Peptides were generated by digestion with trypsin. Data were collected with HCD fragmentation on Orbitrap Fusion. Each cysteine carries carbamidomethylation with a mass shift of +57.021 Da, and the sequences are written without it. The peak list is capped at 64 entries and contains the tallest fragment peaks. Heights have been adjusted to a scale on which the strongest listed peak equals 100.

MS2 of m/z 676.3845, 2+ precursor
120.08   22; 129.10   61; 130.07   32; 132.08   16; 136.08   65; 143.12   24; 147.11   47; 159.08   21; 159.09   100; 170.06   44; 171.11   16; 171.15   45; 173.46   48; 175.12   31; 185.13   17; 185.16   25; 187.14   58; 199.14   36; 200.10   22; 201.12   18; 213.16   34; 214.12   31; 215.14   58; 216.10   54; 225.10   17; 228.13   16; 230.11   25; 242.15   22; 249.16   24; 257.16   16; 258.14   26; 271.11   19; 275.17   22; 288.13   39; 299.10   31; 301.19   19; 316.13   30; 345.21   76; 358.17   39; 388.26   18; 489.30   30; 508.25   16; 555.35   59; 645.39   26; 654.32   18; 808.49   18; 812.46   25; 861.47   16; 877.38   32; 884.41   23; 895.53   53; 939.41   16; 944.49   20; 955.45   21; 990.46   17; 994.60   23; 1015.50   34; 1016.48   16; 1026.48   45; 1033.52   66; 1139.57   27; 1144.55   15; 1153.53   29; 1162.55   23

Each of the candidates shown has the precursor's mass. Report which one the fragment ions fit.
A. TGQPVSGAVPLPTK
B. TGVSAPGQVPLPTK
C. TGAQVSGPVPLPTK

C, sequence TGAQVSGPVPLPTK.

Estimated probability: 0.99
Matched peaks: 129.10 = y1-H2O, 147.11 = y1, 159.08 = b2, 230.11 = b3, 345.21 = y3, 358.17 = b4, 555.35 = y5, 808.49 = y8, 895.53 = y9, 994.60 = y10